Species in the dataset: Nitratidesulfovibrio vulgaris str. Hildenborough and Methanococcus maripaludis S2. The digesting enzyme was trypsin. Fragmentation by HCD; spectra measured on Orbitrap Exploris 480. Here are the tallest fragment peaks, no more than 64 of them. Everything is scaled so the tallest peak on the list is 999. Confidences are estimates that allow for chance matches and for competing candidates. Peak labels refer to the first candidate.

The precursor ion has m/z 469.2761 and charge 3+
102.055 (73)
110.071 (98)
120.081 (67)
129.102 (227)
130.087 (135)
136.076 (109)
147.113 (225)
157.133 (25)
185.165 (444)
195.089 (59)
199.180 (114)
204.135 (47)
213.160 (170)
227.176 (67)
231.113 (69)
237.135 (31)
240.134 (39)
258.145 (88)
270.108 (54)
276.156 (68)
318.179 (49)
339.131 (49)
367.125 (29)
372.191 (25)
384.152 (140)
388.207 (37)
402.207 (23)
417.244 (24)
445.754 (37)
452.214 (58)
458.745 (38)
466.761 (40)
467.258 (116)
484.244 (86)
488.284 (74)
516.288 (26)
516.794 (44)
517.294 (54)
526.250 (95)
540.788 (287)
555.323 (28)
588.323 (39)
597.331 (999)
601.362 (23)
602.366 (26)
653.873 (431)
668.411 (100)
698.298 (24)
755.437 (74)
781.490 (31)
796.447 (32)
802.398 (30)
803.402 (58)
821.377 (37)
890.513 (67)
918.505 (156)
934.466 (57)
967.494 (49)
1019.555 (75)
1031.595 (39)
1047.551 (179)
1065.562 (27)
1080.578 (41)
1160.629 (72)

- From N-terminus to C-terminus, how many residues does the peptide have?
  Residue count: 12.

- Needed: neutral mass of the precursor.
  1404.806 Da, found by subtracting 1.00728 from the m/z and multiplying the difference by 3.

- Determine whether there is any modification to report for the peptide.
  The answer is no.

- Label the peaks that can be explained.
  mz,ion
147.11,y1
276.16,y2
526.25,y4
698.30,y6
967.49,y8
484.24,y8^2+
1080.58,y9
540.79,y9^2+
597.33,y10^2+
653.87,y11^2+
213.16,b2
129.10,y1-H2O
130.09,y1-NH3
258.15,y2-H2O
588.32,y10-H2O^2+
185.17,a2
199.18,int LL-CO
227.18,int LL
102.06,immonium E
136.08,immonium Y

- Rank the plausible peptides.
  #1 VLLIIRGDSYEK	confident, 99%

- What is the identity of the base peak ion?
  mz=597.331; ion=y10^2+; description=the last 10 residues (LIIRGDSYEK), charge 2+

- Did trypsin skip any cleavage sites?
  1, namely after R6.

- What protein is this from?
  DUF356 domain-containing protein (MMP1473, Q6LX79, Methanococcus maripaludis), residues 2 to 13.

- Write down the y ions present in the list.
  y1, y2, y4, y6, y8, y9, y10 and y11.